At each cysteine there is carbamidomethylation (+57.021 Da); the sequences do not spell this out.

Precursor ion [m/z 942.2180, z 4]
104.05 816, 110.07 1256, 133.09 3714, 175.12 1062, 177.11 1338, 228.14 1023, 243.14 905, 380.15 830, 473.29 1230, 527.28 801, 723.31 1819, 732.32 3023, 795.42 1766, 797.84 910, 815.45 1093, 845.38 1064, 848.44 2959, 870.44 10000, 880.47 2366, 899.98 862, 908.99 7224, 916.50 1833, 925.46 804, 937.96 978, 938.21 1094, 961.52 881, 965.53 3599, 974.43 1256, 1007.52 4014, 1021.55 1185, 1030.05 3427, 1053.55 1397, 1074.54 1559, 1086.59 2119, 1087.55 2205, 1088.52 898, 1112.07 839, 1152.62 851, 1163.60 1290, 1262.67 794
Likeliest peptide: ATSTEHAFELCDTMLELGGLGHSAAIHTLNDNLAR
ID confidence: very likely
PTMs: only the fixed ones
Theoretical neutral mass: 3764.7887 Da
Precursor mass error: +14.4 ppm
Share of listed intensity explained: 57%
Source protein: Aldehyde-alcohol dehydrogenase (adhE, A0AAW9JXB7)
Protein positions: 361-395
Taxon: Carnobacterium maltaromaticum
Order not fixed by the main ion series: A1-F8, L10-T13, G19-L20, G21-I26, L29-D31, N32-A34
Peaks accounted for: 175.12 y1, 473.29 y4, 815.45 y7, 916.50 y8, 1053.55 y9, 527.28 y9^2, 795.42 y15^2, 880.47 y17^2, 908.99 y18^2, 965.53 y19^2, 1030.05 y20^2, 1086.59 y21^2, 845.38 b8, 974.43 b9, 732.32 b13^2, 797.84 b14^2, 899.98 y18-18^2, 1021.55 y20-17^2, 723.31 b13-18^2, 937.96 p-17^4, 228.14 LN internal, 243.14 EL internal, 104.05 Imm-M, 110.07 Imm-H, 938.21 p-17^4 isotope

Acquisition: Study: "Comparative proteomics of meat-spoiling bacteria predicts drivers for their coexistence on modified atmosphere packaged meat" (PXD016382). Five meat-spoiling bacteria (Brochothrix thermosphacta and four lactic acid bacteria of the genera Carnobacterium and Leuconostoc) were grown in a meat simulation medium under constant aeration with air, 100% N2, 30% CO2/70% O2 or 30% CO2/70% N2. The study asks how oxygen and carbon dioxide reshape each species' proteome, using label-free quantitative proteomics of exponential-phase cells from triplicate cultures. The sample: material: bacterial cells; medium: meat simulation medium; time: exponential growth phase. Protein cleavage by trypsin. MS2 spectra: HCD, acquired on Q Exactive HF-X.